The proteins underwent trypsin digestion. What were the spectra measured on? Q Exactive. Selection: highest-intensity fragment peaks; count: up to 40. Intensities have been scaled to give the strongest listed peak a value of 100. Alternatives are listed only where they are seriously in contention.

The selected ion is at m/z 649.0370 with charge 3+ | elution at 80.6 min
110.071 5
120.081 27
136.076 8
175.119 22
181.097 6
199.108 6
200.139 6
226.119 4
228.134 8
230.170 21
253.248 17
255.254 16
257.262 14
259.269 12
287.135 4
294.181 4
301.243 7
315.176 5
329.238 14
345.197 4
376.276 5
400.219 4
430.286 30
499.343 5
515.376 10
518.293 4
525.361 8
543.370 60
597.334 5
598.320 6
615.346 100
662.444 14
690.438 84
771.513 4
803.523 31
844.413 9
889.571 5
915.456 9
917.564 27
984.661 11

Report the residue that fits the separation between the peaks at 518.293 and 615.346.
Gap of 97.053 observed, consistent with residue mass 97.053 for proline (P).

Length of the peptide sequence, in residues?
15 residues in total.

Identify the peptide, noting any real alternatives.
(+229.16)-VTLFLNLANDPTIER (99%)

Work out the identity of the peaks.
175.119 = y(1) | 518.293 = y(4) | 615.346 = y(5) | 844.413 = y(7) | 915.456 = y(8) | 329.238 = b(1) | 430.286 = b(2) | 543.370 = b(3) | 690.438 = b(4) | 803.523 = b(5) | 917.564 = b(6) | 287.135 = y(2)-NH3 | 400.219 = y(3)-NH3 | 597.334 = y(5)-H2O | 598.320 = y(5)-NH3 | 525.361 = b(3)-H2O | 301.243 = a(1) | 515.376 = a(3) | 662.444 = a(4) | 889.571 = a(6) | 181.097 = internal-PT-H2O | 199.108 = internal-PT | 200.139 = internal-LN-CO | 228.134 = internal-LN | 120.081 = imm F | 230.170 = intact tag

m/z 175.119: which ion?
m/z 175.119 is due to y(1), that is, the last residue (R), charge 1+.

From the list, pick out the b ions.
b1, b2, b3, b4, b5 and b6.

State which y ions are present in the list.
y1, y4, y5, y7 and y8.

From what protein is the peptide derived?
Vacuolar proton pump subunit B (KIW84_066255, A0A9D4WFA1, Pisum sativum), residues 268 to 282 (other genes whose proteins hold it: 1).